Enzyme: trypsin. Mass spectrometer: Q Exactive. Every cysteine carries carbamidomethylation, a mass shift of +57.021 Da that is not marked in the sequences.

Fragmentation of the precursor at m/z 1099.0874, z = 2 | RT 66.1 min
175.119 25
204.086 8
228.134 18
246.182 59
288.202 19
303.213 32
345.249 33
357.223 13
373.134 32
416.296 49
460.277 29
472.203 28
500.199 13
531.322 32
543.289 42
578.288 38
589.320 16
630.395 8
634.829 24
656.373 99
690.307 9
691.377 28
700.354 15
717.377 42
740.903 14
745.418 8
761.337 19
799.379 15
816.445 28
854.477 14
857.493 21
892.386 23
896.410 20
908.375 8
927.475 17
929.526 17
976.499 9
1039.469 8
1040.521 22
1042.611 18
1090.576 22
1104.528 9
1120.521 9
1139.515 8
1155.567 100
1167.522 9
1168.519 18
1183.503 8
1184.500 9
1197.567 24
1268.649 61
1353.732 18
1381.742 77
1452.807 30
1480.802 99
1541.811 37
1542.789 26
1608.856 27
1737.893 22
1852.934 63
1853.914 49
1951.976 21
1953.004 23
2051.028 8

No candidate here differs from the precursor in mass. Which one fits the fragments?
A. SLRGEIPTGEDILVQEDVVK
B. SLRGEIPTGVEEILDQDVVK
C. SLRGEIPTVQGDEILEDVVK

Selected: A, SLRGEIPTGEDILVQEDVVK. How many b and y ions match? 27 for A, 19 for B and 15 for C.

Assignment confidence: 99%
Assigned peaks:
  1155.567 b11
  1480.802 b14
  656.373 b6
  1381.742 b13
  1852.934 b17
  1268.649 b12
  246.182 y2
  717.377 y6
  543.289 b5
  578.288 b11²⁺
  1541.811 y14
  345.249 y3
  373.134 internal QED
  1452.807 a14
  460.277 y4
  691.377 b13²⁺
  472.203 internal VQED
  816.445 y7
  1608.856 b15
  634.829 b12²⁺
  1040.521 b10
  1737.893 b16
  1090.576 parent-NH3²⁺
  1951.976 b18
  1353.732 a13
  1042.611 y9
  228.134 internal VQ
  929.526 y8
  589.320 y5
  700.354 y6-NH3
  740.903 b14²⁺
  854.477 b8
  357.223 b3
  500.199 internal PTGED
  976.499 b18²⁺